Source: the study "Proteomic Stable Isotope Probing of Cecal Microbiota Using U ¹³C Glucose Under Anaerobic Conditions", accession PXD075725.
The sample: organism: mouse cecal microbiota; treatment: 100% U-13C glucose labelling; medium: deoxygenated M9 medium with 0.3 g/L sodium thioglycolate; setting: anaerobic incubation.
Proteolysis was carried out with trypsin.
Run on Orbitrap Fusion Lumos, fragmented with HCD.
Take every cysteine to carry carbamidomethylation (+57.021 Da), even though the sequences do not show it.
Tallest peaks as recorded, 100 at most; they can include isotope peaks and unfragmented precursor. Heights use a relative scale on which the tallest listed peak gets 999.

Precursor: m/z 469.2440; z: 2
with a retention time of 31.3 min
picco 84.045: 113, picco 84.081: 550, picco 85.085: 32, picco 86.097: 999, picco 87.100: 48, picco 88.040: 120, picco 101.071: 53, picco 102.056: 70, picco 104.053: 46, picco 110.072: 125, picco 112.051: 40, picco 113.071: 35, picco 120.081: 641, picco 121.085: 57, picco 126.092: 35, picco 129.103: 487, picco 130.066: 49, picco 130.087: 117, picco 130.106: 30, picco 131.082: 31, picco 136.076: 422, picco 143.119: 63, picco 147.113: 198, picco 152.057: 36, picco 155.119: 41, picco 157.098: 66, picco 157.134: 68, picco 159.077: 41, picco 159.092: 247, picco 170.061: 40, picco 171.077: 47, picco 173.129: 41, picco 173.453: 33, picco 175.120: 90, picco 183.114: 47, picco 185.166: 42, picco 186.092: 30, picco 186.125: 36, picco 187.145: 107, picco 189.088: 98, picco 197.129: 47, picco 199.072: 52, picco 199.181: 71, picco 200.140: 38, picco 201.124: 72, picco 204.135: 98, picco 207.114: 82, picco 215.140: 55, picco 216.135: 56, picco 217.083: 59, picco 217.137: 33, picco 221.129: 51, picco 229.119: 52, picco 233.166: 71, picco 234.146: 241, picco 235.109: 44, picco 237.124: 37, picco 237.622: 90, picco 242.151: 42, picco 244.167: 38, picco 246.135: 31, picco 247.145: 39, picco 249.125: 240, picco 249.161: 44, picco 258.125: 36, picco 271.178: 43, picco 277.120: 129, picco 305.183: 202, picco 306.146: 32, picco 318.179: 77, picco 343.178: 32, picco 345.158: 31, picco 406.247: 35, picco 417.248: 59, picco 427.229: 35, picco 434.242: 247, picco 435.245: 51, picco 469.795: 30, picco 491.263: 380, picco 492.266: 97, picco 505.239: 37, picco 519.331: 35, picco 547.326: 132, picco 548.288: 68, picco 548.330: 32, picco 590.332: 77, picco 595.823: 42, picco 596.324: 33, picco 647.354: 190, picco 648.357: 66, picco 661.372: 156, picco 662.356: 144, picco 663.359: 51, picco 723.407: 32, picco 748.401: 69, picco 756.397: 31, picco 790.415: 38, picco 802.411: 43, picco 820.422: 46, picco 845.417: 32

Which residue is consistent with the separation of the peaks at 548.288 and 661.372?
Measured gap 113.084 versus residue mass 113.084: a match to leucine or isoleucine (L/I).

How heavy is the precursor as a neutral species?
936.473 Da, the result of (m/z minus 1.00728) times 2.

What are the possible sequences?
- FELMVNGK | confident, 99%

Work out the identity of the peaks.
* 86.097 = L/I immonium
* 120.081 = F immonium
* 84.081 = K-NH3 immonium
* 129.103 = y(1)-H2O
* 249.125 = a(2)
* 147.113 = y(1)
* 661.372 = y(6)
* 277.120 = b(2)
* 130.087 = y(1)-NH3
* 84.045 = E-H2O immonium
* 204.135 = y(2)
* 318.179 = y(3)
* 102.056 = E immonium
* 548.288 = y(5)
* 417.248 = y(4)
* 121.085 = F immonium M+1
* 87.100 = L/I immonium M+1
* 104.053 = M immonium
* 790.415 = y(7)
* 186.125 = y(2)-H2O
* 85.085 = K-NH3 immonium M+1
* 130.106 = y(1)-H2O M+1

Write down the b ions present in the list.
b2.

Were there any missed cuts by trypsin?
None were missed.